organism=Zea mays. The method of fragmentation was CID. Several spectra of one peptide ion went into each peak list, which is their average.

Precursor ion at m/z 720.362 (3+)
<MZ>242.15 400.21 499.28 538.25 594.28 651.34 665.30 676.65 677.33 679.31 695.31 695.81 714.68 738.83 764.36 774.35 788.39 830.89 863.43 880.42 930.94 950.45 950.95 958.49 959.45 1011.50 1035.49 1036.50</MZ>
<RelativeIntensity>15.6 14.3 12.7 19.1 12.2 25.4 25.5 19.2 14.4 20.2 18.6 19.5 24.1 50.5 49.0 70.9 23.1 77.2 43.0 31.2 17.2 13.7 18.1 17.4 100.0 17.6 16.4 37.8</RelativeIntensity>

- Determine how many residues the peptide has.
  The peptide has 20 residues.

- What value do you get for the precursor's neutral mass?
  Mass (neutral) 2158.064 Da, computed as (m/z − 1.00728) × 3.

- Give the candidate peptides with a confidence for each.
  LQGTVLASSDNDGLHIEYAR
How sure: firm, 99%
Alternatives: -

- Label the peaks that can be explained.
  y4 at 538.25; y5 at 651.34; y6 at 788.39; y8 at 958.49; y10²⁺ at 594.28; y12²⁺ at 695.31; y13²⁺ at 738.83; y14²⁺ at 774.35; y15²⁺ at 830.89; y16²⁺ at 880.42; y17²⁺ at 930.94; y18²⁺ at 959.45; b2 at 242.15; b4 at 400.21; b5 at 499.28; y18-H2O²⁺ at 950.45; y18-NH3²⁺ at 950.95; prec-NH3³⁺ at 714.68; y12²⁺ 13C at 695.81

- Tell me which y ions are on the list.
  y4, y5, y6, y8, y10, y12, y13, y14, y15, y16, y17 and y18.

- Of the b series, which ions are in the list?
  b2, b4 and b5.

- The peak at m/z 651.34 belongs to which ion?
  Peak at m/z 651.34, assigned y5: the last 5 residues (IEYAR), charge 1+.